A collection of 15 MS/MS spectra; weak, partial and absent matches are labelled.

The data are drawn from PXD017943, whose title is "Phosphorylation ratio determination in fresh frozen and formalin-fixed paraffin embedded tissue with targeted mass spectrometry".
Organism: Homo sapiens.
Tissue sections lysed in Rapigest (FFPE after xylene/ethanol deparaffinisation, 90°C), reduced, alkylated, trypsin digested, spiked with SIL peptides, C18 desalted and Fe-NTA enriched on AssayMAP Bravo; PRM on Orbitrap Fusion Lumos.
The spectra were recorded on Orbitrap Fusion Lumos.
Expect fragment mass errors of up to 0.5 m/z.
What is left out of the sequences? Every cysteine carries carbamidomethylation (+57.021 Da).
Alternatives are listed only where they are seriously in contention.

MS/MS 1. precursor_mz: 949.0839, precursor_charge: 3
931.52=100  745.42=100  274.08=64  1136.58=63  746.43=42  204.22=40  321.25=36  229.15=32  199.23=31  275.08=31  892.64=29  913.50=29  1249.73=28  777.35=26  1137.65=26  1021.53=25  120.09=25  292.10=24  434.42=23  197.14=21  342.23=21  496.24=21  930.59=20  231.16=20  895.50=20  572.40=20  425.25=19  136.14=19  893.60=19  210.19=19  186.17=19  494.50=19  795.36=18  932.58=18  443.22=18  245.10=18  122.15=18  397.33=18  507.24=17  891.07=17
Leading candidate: no reliable match
Neutral mass: 2844.230 Da

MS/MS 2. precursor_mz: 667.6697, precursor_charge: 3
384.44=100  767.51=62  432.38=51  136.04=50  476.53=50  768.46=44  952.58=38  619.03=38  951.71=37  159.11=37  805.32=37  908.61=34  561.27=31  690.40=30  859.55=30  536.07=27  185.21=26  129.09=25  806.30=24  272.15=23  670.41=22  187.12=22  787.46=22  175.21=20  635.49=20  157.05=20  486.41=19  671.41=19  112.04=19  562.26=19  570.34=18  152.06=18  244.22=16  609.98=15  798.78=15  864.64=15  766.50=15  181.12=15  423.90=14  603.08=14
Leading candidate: no reliable match
Neutral mass: 1999.987 Da

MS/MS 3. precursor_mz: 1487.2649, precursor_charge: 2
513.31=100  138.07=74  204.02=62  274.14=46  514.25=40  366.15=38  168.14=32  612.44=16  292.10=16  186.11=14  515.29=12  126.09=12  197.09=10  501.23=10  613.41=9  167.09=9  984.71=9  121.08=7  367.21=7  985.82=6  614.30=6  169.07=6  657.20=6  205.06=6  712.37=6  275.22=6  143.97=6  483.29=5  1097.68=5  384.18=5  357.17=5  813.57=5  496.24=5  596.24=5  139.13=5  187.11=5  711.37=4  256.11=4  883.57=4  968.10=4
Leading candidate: no confident match
Neutral mass: 2972.515 Da

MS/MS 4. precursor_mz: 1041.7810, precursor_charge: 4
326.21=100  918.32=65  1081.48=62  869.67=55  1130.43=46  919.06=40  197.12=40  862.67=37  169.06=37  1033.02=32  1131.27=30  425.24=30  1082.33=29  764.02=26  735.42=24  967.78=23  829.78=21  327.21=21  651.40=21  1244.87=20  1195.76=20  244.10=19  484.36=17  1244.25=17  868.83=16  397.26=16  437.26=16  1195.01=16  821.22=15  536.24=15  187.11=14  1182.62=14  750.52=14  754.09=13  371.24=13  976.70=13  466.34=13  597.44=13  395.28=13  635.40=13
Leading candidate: none found
Neutral mass: 4163.095 Da

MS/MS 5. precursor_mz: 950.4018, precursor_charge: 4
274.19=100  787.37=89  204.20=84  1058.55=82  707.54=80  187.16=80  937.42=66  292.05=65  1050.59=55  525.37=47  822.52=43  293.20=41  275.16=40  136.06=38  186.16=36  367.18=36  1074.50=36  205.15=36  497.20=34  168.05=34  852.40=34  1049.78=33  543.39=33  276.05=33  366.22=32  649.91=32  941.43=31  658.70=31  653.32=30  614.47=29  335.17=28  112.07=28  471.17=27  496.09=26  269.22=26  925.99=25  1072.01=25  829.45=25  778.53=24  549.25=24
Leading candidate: no reliable match
Neutral mass: 3797.578 Da

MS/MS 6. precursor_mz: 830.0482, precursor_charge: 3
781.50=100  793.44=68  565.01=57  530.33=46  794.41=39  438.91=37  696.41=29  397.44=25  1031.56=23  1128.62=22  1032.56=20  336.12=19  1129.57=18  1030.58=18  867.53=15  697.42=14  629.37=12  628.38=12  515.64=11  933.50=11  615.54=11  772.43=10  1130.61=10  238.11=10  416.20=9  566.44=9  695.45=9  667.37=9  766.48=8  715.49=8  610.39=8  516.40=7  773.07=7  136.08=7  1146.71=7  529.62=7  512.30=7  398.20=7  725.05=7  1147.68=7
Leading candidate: none found
Neutral mass: 2487.123 Da

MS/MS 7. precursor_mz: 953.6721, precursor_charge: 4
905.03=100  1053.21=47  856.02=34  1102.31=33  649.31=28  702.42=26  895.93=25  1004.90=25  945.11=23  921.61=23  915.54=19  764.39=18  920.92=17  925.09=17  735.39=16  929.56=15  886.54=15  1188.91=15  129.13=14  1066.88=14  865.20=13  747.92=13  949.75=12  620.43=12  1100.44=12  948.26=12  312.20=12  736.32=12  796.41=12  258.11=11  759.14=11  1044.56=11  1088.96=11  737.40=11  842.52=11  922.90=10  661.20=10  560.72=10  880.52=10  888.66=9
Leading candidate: unassigned
Neutral mass: 3810.659 Da

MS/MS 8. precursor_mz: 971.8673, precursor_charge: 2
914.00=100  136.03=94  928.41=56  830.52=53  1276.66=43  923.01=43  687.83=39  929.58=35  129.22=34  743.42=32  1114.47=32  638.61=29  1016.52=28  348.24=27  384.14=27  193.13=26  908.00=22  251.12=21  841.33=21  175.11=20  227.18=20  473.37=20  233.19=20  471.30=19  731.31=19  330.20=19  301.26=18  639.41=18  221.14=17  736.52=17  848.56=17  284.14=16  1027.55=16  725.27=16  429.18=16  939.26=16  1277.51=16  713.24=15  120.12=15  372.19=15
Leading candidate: GYYSPYSVSGS[Phospho]GSTAGS[Phospho]R - 50%; or GYYSPYSVSGSGS[Phospho]TAGS[Phospho]R - 35%; or GYYSPYSVSGSGST[Phospho]AGS[Phospho]R - 5%
Positional isomers that this scan does not fully resolve.
Neutral mass: 1941.720 Da
Ions assigned under the best match: 136.03 [immonium Y]; 175.11 [y1]; 193.13 [a2]; 221.14 [b2]; 301.26 [y3-H3PO4]; 372.19 [y4-H3PO4]; 384.14 [b3]; 471.30 [b4]; 473.37 [y5-H3PO4]; 687.83 [y14-H3PO4++]; 713.24 [b6-H2O]; 731.31 [b6]; 841.33 [y9-H3PO4]; 923.01 [prec-H3PO4++]; 928.41 [y10-H3PO4]; 929.58 [y10-H3PO4 isotope]; 939.26 [y9]; 1027.55 [y11-H3PO4]; 1114.47 [y12-H3PO4]

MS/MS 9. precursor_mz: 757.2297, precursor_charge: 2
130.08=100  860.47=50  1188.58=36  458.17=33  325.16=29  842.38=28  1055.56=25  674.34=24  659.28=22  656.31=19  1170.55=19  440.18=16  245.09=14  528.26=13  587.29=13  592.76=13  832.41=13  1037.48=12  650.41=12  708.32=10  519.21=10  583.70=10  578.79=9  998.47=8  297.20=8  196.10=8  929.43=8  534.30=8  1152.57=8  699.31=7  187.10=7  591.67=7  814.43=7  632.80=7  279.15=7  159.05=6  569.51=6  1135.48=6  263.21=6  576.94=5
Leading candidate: EGDRESWS[Phospho]S[Phospho]GED - 95%
Monoisotopic mass: 1512.4443 Da; Neutral mass: 1512.445 Da
Ions assigned: 187.10 [b2]; 245.09 [y2-H2O]; 263.21 [y2]; 440.18 [b4-H2O]; 458.17 [b4]; 569.51 [b5-H2O]; 587.29 [b5]; 656.31 [b6-H2O]; 674.34 [b6]; 708.32 [prec-H3PO4++]; 832.41 [a7]; 842.38 [b7-H2O]; 860.47 [b7]; 929.43 [b8-H3PO4]

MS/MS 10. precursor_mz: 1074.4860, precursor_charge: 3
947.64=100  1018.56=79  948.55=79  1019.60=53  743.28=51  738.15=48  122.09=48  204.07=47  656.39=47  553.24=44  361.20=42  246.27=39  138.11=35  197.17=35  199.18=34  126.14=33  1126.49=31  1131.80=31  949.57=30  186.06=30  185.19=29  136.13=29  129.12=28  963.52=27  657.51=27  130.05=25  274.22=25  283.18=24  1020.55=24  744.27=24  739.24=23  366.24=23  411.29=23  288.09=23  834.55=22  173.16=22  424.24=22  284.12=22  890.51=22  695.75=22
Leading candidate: unassigned
Neutral mass: 3220.436 Da

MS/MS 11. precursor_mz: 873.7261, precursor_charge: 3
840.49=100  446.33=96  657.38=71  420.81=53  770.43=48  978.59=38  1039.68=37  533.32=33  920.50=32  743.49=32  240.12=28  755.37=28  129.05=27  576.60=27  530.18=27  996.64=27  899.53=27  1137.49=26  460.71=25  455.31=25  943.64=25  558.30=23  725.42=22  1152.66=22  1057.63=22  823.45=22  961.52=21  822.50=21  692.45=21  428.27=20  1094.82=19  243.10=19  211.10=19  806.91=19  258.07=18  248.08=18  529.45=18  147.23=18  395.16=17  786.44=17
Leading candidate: T[Phospho]PS[Phospho]PLVLEGTIEQSS[Phospho]PPLSPTTK - 90%
Monoisotopic mass: 2618.1571 Da; Neutral mass: 2618.156 Da
Ions assigned: 147.23 [y1]; 248.08 [y2]; 420.81 [y8++]; 428.27 [y4-H2O]; 446.33 [y4]; 455.31 [y9-H3PO4++]; 529.45 [b10-H3PO4++]; 533.32 [y5]; 558.30 [b5-H3PO4]; 657.38 [b6-H3PO4]; 743.49 [y7]; 755.37 [b6]; 770.43 [b7-H3PO4]; 806.91 [b14++]; 822.50 [y8-H2O]; 823.45 [y8-NH3]; 840.49 [y8]; 899.53 [b8-H3PO4]; 978.59 [b17-H2O++]; 996.64 [y10-H3PO4]; 1057.63 [b10-H3PO4]; 1137.49 [b10-H2O or b21-H3PO4++]

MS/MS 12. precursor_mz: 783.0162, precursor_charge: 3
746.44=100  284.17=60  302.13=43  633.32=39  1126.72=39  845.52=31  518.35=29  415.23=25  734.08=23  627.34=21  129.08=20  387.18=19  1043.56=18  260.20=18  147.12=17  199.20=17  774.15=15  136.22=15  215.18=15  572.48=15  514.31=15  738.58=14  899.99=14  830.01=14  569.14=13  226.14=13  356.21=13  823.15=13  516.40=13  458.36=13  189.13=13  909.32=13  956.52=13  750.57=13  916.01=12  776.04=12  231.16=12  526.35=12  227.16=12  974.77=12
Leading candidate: TSLITEEEDSTS[Phospho]EVLDEELK - 50%; or TSLITEEEDS[Phospho]TSEVLDEELK - 30%; or TSLITEEEDST[Phospho]SEVLDEELK - 15%
Positional isomers that this scan does not fully resolve.
Neutral mass: 2346.027 Da
Ions assigned under the best match: 129.08 [y1-H2O]; 147.12 [y1]; 189.13 [b2]; 260.20 [y2]; 284.17 [b3-H2O]; 302.13 [b3]; 415.23 [b4]; 516.40 [b5]; 518.35 [y4]; 627.34 [b6-H2O]; 633.32 [y5]; 738.58 [y13-H3PO4++]; 746.44 [y6]; 750.57 [prec-H3PO4+++]; 845.52 [y7]; 956.52 [y8-H2O]; 1043.56 [y9-H3PO4]

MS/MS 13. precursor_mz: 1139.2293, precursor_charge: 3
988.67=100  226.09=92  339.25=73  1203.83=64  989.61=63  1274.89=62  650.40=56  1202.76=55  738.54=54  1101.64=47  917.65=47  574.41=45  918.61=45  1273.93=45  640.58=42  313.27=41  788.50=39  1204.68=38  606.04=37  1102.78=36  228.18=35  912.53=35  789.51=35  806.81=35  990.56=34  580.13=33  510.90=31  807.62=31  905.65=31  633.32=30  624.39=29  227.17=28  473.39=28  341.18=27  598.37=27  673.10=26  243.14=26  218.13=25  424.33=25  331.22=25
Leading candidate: RLS[Phospho]NVSSSGSINLLES[Phospho]PQLATLAEDVTAALAK - 20%; or RLS[Phospho]NVSSSGS[Phospho]INLLESPQLATLAEDVTAALAK - 20%; or RLS[Phospho]NVSSS[Phospho]GSINLLESPQLATLAEDVTAALAK - 15%; or RLS[Phospho]NVS[Phospho]SSGSINLLESPQLATLAEDVTAALAK - 15%
Positional isomers that this scan does not fully resolve.
Neutral mass: 3414.666 Da
Ions assigned under the best match: 218.13 [y2]; 313.27 [y3-H2O]; 331.22 [y3]; 339.25 [b3-H3PO4]; 473.39 [y5]; 574.41 [y6]; 633.32 [b5-NH3]; 650.40 [b5]; 788.50 [y8]; 806.81 [y16++]; 905.65 [y18-H3PO4++]; 917.65 [y9]; 988.67 [y10]; 989.61 [y10 isotope]; 1101.64 [y11]; 1102.78 [y11 isotope]; 1202.76 [y12]; 1273.93 [y13]

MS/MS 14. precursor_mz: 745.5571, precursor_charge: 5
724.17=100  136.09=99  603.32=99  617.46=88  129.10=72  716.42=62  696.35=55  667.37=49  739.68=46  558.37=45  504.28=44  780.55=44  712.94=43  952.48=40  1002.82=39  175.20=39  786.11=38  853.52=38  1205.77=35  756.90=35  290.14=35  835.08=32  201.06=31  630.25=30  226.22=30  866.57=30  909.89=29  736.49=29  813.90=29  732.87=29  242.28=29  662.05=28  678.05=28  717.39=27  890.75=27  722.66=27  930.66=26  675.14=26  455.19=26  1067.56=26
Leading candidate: unassigned
Neutral mass: 3722.749 Da

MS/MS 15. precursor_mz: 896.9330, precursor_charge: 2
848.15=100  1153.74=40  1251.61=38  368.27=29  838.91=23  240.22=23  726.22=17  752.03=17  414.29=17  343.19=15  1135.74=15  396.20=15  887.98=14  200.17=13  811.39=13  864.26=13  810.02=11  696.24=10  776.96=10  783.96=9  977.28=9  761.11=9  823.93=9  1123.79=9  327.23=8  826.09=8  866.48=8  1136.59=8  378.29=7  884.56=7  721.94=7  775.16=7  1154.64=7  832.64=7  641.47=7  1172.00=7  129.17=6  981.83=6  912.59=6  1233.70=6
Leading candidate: SSPAAKPGSTPSRPSS[Phospho]AK - 35%; or SSPAAKPGSTPSRPS[Phospho]SAK - 30%; or SSPAAKPGSTPS[Phospho]RPSSAK - 30%
Positional isomers that this scan does not fully resolve.
Neutral mass: 1791.851 Da
Ions assigned under the best match: 129.17 [y1-H2O]; 200.17 [y2-H2O]; 343.19 [b4]; 368.27 [y3-NH3]; 396.20 [b5-H2O]; 414.29 [b5]; 641.47 [y13-H3PO4++]; 696.24 [b8]; 726.22 [y14++]; 761.11 [y16-H3PO4++]; 775.16 [b17-H3PO4++]; 810.02 [y16++]; 811.39 [y8-H3PO4]; 823.93 [b17++]; 848.15 [prec-H3PO4++]; 866.48 [b10-H2O]; 884.56 [b10]; 887.98 [prec-H2O++]; 912.59 [y9-H3PO4]; 1153.74 [y12-H3PO4]; 1233.70 [y12-H2O]; 1251.61 [y12]